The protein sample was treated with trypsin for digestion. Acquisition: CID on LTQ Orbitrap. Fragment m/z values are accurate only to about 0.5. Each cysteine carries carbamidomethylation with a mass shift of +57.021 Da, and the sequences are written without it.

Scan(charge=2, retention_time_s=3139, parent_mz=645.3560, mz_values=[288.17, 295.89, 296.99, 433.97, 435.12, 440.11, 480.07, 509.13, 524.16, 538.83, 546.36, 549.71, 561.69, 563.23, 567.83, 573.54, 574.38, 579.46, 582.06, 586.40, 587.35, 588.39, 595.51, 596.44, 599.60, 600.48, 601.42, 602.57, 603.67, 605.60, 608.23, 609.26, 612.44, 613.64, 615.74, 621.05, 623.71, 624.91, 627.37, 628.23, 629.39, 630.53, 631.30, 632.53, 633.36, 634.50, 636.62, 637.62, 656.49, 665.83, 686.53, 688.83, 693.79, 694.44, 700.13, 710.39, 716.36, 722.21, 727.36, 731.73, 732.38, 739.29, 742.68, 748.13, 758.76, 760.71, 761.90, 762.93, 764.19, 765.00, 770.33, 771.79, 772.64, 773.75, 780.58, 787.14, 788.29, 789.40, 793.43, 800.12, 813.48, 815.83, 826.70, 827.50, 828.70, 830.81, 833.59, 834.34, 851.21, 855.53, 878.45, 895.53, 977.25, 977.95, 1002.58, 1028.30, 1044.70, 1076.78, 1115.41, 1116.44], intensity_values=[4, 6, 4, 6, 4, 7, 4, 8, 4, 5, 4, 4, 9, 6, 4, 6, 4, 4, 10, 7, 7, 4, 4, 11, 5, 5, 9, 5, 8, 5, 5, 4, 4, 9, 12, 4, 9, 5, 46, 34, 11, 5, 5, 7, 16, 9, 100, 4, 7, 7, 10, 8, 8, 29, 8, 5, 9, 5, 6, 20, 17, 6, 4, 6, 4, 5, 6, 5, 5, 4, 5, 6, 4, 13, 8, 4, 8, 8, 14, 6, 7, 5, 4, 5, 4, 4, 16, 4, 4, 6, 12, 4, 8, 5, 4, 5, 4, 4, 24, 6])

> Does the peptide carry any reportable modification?
Modified: yes (oxidation on M9).

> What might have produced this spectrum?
{"NVVVALMQM(ox)IR": 0.99}

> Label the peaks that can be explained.
y2	288.17
y4	563.23
y5	694.44
y7	878.45
b6	596.44
b7	727.36
b8	855.53
b9	1002.58
b10	1115.41
b7-NH3	710.39
precursor-H2O 2+	636.62
b10 iso1	1116.44